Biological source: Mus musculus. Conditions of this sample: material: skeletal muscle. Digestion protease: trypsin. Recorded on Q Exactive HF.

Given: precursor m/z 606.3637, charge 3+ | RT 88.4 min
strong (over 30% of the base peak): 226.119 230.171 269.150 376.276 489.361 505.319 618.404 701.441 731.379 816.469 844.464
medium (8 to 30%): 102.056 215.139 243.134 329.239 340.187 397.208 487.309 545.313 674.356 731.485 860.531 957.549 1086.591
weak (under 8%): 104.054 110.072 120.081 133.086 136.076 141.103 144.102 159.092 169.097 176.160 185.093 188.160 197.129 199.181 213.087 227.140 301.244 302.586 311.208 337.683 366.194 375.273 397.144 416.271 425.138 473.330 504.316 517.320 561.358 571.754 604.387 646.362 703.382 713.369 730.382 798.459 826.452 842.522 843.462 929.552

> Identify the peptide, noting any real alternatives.
[+229.1629]-VSEQ[+0.9840]GLIEILEK[+229.1629] (99%)

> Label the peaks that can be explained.
y1	376.276
y2	505.319
y3	618.404
y4	731.485
y5	860.531
y6++	487.309
b1	329.239
b2	416.271
b3	545.313
b4	674.356
b5	731.379
b6	844.464
b7	957.549
b8	1086.591
y5-H2O	842.522
b5-H2O	713.369
b6-H2O	826.452
a1	301.244
a3	517.320
a4	646.362
a5	703.382
a6	816.469
a7	929.552
internal-IE-CO	215.139
internal-IE	243.134
Imm-E	102.056
whole tag	230.171

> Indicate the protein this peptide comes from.
Programmed cell death protein 5 (Pdcd5, P56812), residues 87 to 98.

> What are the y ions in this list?
y1, y2, y3, y4, y5 and y6.